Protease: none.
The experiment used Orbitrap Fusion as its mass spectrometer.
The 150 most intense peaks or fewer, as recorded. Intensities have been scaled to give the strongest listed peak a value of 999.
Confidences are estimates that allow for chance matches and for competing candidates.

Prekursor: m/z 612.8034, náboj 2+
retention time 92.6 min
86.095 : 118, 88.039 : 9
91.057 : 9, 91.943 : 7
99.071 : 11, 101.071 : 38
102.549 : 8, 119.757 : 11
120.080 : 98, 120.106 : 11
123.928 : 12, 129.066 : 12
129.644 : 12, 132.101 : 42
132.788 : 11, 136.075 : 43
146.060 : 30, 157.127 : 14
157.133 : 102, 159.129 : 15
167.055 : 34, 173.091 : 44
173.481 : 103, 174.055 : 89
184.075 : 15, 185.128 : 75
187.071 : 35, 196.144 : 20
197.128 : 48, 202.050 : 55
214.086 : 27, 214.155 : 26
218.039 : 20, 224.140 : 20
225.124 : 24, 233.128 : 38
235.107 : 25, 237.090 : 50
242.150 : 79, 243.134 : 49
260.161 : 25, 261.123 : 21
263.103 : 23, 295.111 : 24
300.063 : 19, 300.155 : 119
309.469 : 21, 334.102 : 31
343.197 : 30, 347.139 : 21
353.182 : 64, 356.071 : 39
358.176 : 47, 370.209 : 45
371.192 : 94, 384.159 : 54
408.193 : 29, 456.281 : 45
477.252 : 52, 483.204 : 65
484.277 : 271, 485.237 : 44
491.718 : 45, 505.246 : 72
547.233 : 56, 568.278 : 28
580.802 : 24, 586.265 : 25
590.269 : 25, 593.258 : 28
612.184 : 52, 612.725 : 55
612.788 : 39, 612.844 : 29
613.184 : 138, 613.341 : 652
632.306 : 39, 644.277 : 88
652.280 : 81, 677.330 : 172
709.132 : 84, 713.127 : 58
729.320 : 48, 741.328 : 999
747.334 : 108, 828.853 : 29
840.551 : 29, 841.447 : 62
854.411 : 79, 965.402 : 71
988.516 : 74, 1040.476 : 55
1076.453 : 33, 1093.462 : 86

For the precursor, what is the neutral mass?
Taking the proton mass 1.00728 off the m/z and then multiplying by 2 gives 1223.592 Da.

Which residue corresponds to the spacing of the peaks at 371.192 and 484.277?
Subtraction gives 113.085, which matches the residue mass of leucine or isoleucine (L/I) (113.084).

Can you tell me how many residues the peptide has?
Its length is 11 residues.

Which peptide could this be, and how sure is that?
#1 AIGELPPYFM[Oxidation]A - 99%

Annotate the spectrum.
y2 237.090
y3 384.159
y5 644.277
y6 741.328
y7 854.411
y9 1040.476
b2 185.128
b3 242.150
b4 371.192
b5 484.277
b8 841.447
b9 988.516
y2-CH4SO 173.091
y6-CH4SO 677.330
b3-H2O 224.140
b4-H2O 353.182
a2 157.133
a3 214.155
a4 343.197
a5 456.281
parent-CH4SO²⁺ 580.802
int GE 187.071
int EL-H2O 225.124
int PY-CO 233.128
int EL 243.134
int PY 261.123
int FM[Oxidation] 295.111
int IGE 300.155
int PPY 358.176
int PYF 408.193
int PPYF 505.246
int PPYFM[Oxidation] 652.280
immonium L/I 86.095
immonium F 120.080
immonium Y 136.075

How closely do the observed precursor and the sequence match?
A theoretical m/z of 612.8021 puts the error at +2.1 ppm.

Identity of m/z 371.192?
The signal at m/z 371.192 is annotated b4: the first 4 residues (AIGE), charge 1+.

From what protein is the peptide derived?
Vacuole membrane protein 1 (VMP1, Q96GC9), residues 199 to 209.

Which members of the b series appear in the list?
b2, b3, b4, b5, b8 and b9.